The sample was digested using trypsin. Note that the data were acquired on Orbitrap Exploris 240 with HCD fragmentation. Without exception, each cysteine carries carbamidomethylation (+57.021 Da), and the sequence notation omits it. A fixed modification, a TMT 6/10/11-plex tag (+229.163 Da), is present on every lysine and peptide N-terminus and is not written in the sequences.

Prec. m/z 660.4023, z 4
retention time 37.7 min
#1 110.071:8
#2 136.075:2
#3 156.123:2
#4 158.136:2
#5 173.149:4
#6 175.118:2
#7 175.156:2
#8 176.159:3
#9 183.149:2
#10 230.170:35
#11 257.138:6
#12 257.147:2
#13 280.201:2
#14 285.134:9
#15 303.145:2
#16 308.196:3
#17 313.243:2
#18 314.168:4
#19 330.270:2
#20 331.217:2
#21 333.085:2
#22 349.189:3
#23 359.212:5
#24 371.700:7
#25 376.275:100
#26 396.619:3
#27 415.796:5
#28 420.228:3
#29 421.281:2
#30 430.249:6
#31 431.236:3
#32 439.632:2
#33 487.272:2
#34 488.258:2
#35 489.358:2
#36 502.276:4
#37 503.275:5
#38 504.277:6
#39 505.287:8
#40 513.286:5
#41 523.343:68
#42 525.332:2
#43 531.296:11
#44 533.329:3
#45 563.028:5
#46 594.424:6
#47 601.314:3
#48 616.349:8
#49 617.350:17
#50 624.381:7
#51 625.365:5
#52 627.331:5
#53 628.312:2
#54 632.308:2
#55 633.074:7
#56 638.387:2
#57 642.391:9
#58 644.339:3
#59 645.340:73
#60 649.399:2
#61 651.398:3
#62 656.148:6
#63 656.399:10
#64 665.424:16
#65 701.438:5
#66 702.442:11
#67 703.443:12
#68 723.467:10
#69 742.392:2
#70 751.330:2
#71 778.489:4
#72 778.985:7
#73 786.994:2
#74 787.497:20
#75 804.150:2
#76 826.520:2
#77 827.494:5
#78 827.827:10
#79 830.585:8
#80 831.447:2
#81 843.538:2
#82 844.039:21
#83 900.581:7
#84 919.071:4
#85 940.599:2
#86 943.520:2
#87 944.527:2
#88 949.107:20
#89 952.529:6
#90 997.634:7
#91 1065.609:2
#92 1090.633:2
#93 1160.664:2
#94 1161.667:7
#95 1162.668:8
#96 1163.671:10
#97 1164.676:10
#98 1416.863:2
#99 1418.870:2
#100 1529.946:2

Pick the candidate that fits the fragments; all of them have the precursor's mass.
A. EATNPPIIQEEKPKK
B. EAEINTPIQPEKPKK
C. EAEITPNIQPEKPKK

Candidate A: EATNPPIIQEEKPKK.

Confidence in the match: firm
Assigned peaks: 376.275 y1, 830.585 y3, 415.796 y3(2+), 594.424 y4(2+), 396.619 y4(3+), 439.632 y5(3+), 723.467 y6(2+), 787.497 y7(2+), 525.332 y7(3+), 844.039 y8(2+), 563.028 y8(3+), 900.581 y9(2+), 949.107 y10(2+), 633.074 y10(3+), 997.634 y11(2+), 665.424 y11(3+), 703.443 y12(3+), 359.212 b1, 430.249 b2, 531.296 b3, 645.340 b4, 742.392 b5, 952.529 b7, 1065.609 b8, 778.489 y7-H2O(2+), 778.985 y7-NH3(2+), 940.599 y10-NH3(2+), 513.286 b3-H2O, 627.331 b4-H2O, 628.312 b4-NH3, 944.527 b13-H2O(2+), 331.217 a1, 656.148 precursor-NH3(4+), 308.196 internal PPI, 421.281 internal PPII, 616.349 internal EEK, 230.170 tag ion, 656.399 precursor-NH3(4+) iso1